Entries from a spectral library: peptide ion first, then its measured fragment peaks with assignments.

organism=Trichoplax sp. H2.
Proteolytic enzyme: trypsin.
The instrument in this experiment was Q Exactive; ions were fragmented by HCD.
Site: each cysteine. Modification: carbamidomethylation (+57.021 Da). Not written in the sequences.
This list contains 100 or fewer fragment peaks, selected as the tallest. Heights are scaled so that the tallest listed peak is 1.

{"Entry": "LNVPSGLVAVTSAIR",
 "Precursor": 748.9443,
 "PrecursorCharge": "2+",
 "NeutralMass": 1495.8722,
 "peaks": [[120.08,0.49],[129.10,0.20],[130.09,0.06],[136.08,0.21],[147.11,0.09],[157.13,0.04,"int(AI-CO)"],[175.12,0.08,"y1+"],[185.13,0.05,"int(AI)"],[199.18,0.09],[200.14,0.05,"a2+"],[204.13,0.05],[211.11,0.05,"b2-NH3+"],[227.17,0.09],[228.13,1.00,"b2+"],[242.15,0.07],[244.16,0.05],[249.16,0.07],[277.15,0.17],[324.38,0.04],[327.20,0.10,"b3+"],[355.20,0.17,"int(PSGL)"],[356.24,0.07],[390.24,0.20],[396.26,0.05],[442.33,0.04],[446.27,0.05,"y4+"],[469.32,0.05],[547.32,0.08,"y5+"],[585.84,0.27,"y12++"],[635.38,0.06,"y13++"],[646.38,0.06,"y6+"],[717.42,0.28,"y7+"],[815.43,0.04],[816.49,0.07,"y8+"],[857.26,0.05],[896.99,0.04],[923.85,0.04],[966.97,0.04],[1058.48,0.06],[1170.69,0.69,"y12+"],[1199.62,0.05]]}
Assignment confidence: high

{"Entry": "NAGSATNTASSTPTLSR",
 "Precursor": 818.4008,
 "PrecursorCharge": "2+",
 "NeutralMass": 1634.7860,
 "peaks": [[126.06,0.06],[141.07,0.06],[151.69,0.05],[158.09,0.44,"a2+"],[169.06,0.12,"b2-NH3+"],[175.12,0.25,"y1+"],[186.09,0.90,"b2+"],[198.09,0.22,"int(TN-H2O)"],[216.10,0.18,"int(TN)"],[234.23,0.05],[243.11,0.23,"b3+"],[262.15,0.21,"y2+"],[269.12,0.08],[285.12,0.07],[312.13,0.20,"b4-H2O+"],[317.14,0.08,"int(TNT)"],[330.14,0.24,"b4+"],[338.14,0.08],[366.14,0.09],[375.23,0.06,"y3+"],[383.16,0.34,"b5-H2O+"],[467.19,0.08],[502.22,0.08],[558.78,0.06,"y11-H2O++"],[568.27,0.05],[573.34,1.00,"y5+"],[674.38,0.23,"y6+"],[679.34,0.06],[759.36,0.07],[761.41,0.37,"y7+"],[800.88,0.08],[848.45,0.78,"y8+"],[849.44,0.35],[919.49,0.68,"y9+"],[1020.53,0.37,"y10+"],[1117.54,0.08,"y11-NH3+"],[1134.57,0.47,"y11+"],[1218.60,0.08,"y12-NH3+"],[1224.84,0.06],[1235.62,0.56,"y12+"],[1236.61,0.40],[1306.66,0.13,"y13+"],[1307.65,0.25],[1394.68,0.06],[1450.70,0.08,"y15+"]]}
Assignment confidence: high